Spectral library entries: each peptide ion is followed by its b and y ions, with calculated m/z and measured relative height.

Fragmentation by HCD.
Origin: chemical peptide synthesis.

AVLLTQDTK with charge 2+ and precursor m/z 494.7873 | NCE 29
```text
147.113[2.0] "y1"
171.113[51.0] "b2"
248.160[14.0] "y2"
284.197[25.0] "b3"
363.187[6.0] "y3"
397.281[2.0] "b4"
409.735[6.0] "y7++"
491.246[8.0] "y4"
592.294[68.0] "y5"
705.378[63.0] "y6"
818.462[100.0] "y7"
917.530[2.0] "y8"
```

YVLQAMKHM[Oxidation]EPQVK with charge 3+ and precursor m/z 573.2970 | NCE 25
```text
147.113[1.6] "y1"
236.150[4.9] "y4++"
263.139[26.2] "b2"
376.223[3.3] "b3"
442.718[3.3] "y7++"
471.293[3.3] "y4"
486.260[14.8] "b8++"
572.286[4.9] "y9++"
607.805[19.7] "y10++"
671.834[21.3] "y11++"
672.826[4.9] "b11++"
728.376[100.0] "y12++"
747.371[1.6] "y6"
777.910[8.2] "y13++"
786.389[1.6] "b13++"
884.429[3.3] "y7"
```

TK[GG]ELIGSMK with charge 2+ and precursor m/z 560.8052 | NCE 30
```text
147.113[24.0] "y1"
278.153[10.0] "y2"
344.193[20.0] "b2"
365.185[6.0] "y3"
422.207[33.0] "y4"
473.235[9.0] "b3"
510.281[21.0] "y8++"
535.291[24.0] "y5"
586.320[9.0] "b4"
648.375[25.0] "y6"
699.404[9.0] "b5"
777.417[100.0] "y7"
843.457[7.0] "b7"
974.498[3.0] "b8"
1019.555[4.0] "y8"
```

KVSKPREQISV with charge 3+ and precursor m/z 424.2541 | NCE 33
```text
118.086[100.0] "y1"
205.118[91.9] "y2"
228.171[9.7] "b2"
315.203[8.1] "b3"
413.251[11.3] "b7++"
414.732[1.6] "y7++"
443.298[8.1] "b4"
477.280[98.3] "b8++"
522.296[4.8] "y9++"
533.822[58.1] "b9++"
571.830[6.5] "y10++"
577.338[40.3] "b10++"
828.457[8.1] "y7"
953.553[8.1] "b8"
```

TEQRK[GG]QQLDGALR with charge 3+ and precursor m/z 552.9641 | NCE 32
```text
175.119[13.0] "y1"
231.098[29.0] "b2"
288.203[4.0] "y2"
322.690[1.0] "y6++"
359.156[2.0] "b3"
359.240[3.0] "y3"
379.201[4.0] "b5++"
416.262[71.0] "y4"
443.230[13.0] "b6++"
450.749[2.0] "y8++"
507.260[11.0] "b7++"
531.289[100.0] "y5"
563.802[4.0] "b8++"
571.817[2.0] "y9++"
644.373[63.0] "y6"
649.868[23.0] "y10++"
713.897[85.0] "y11++"
741.887[2.0] "b12++"
757.395[6.0] "b5"
772.431[37.0] "y7"
778.419[15.0] "y12++"
885.454[10.0] "b6"
900.490[5.0] "y8"
1013.512[2.0] "b7"
```

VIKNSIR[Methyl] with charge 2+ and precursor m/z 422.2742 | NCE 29
```text
189.135[31.0] "y1"
213.160[33.0] "b2"
302.219[14.0] "y2"
316.198[50.0] "y5++"
372.740[24.0] "y6++"
389.251[11.0] "y3"
455.298[1.0] "b4"
503.294[65.0] "y4"
631.389[100.0] "y5"
```

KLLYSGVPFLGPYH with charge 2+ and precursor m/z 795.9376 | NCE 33
```text
156.077[100.0] "y1"
242.186[13.0] "b2"
319.140[12.0] "y2"
355.270[19.0] "b3"
416.193[34.0] "y3"
473.214[66.0] "y4"
518.334[10.0] "b4"
586.298[26.0] "y5"
605.366[6.0] "b5"
662.387[4.0] "b6"
675.348[9.0] "y12++"
761.456[27.0] "b7"
830.420[87.0] "y7"
929.488[3.0] "y8"
986.509[12.0] "y9"
1005.577[5.0] "b9"
1073.542[20.0] "y10"
1118.661[4.0] "b10"
1175.682[5.0] "b11"
1236.605[16.0] "y11"
1349.689[10.0] "y12"
1435.798[2.0] "b13"
1462.773[3.0] "y13"
```

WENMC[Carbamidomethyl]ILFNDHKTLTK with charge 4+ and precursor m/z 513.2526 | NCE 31
```text
147.113[14.0] "y1"
248.160[15.0] "y2"
316.129[14.0] "b2"
361.245[4.0] "y3"
364.227[8.0] "y6++"
406.228[2.0] "y10+++"
421.740[2.0] "y7++"
430.172[38.0] "b3"
462.292[13.0] "y4"
478.762[22.0] "y8++"
552.296[86.0] "y9++"
561.213[21.0] "b4"
590.387[8.0] "y5"
608.838[100.0] "y10++"
665.380[25.0] "y11++"
721.243[21.0] "b5"
727.446[14.0] "y6"
745.395[6.0] "y12++"
834.327[5.0] "b6"
842.473[9.0] "y7"
956.516[17.0] "y8"
1103.584[9.0] "y9"
```

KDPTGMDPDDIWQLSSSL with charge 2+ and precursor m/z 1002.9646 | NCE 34
```text
132.102[19.0] "y1"
219.134[84.0] "y2"
244.129[36.0] "b2"
306.166[25.0] "y3"
341.182[6.0] "b3"
393.198[16.0] "y4"
442.230[18.0] "b4"
499.251[9.0] "b5"
506.282[18.0] "y5"
536.716[9.0] "b10++"
593.258[11.0] "b11++"
630.292[43.0] "b6"
634.341[12.0] "y6"
686.298[28.0] "b12++"
745.319[100.0] "b7"
750.327[43.0] "b13++"
806.869[18.0] "b14++"
820.420[4.0] "y7"
842.371[3.0] "b8"
850.385[5.0] "b15++"
957.398[9.0] "b9"
1072.425[48.0] "b10"
1185.509[91.0] "b11"
1371.589[21.0] "b12"
1499.647[5.0] "b13"
```

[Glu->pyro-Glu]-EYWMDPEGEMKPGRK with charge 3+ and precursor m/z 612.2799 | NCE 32
```text
147.113[3.0] "y1"
275.103[1.0] "b2"
358.715[1.0] "y6++"
360.235[1.0] "y3"
451.747[10.0] "y8++"
457.288[26.0] "y4"
461.182[22.0] "b3"
516.269[5.0] "y9++"
564.795[100.0] "y10++"
585.383[6.0] "y5"
622.309[31.0] "y11++"
687.829[20.0] "y12++"
716.424[8.0] "y6"
780.869[2.0] "y13++"
845.466[2.0] "y7"
902.488[11.0] "y8"
1031.530[4.0] "y9"
1128.583[3.0] "y10"
```